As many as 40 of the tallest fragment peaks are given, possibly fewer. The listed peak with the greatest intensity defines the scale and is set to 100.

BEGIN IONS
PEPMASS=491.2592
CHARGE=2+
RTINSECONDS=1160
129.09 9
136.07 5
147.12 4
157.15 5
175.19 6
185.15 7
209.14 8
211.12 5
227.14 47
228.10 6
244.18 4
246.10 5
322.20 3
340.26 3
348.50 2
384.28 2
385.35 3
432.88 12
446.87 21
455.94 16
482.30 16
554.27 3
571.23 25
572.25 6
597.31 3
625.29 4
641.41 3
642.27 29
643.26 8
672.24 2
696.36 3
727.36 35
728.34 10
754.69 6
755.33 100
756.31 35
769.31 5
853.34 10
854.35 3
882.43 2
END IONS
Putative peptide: ARVEDALHA
Conf.: 0.99
PTMs: none
Formula: C41H68N14O14
Share of listed intensity explained: 77%
Bonds covered: 5 of 8
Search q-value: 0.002
Order not fixed by the main ion series: V3-D5, H8-A9
Peak annotations:
mz,ion
209.14,y_2-H2O
211.12,b_2-NH3
227.14,y_2
228.10,b_2
322.20,y_3-H2O
340.26,y_3
446.87,b_8^2 or y_8-H2O^2
455.94,y_8^2
482.30,precursor-H2O^2
554.27,b_5-NH3
571.23,b_5
572.25,b_5 isotope
625.29,b_6-NH3
642.27,b_6
643.26,b_6 isotope
727.36,a_7
755.33,b_7
756.31,b_7 isotope

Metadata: Enzyme used for proteolysis: trypsin. Setup: Orbitrap Fusion, HCD. Expect fragment mass errors of up to 0.5 m/z.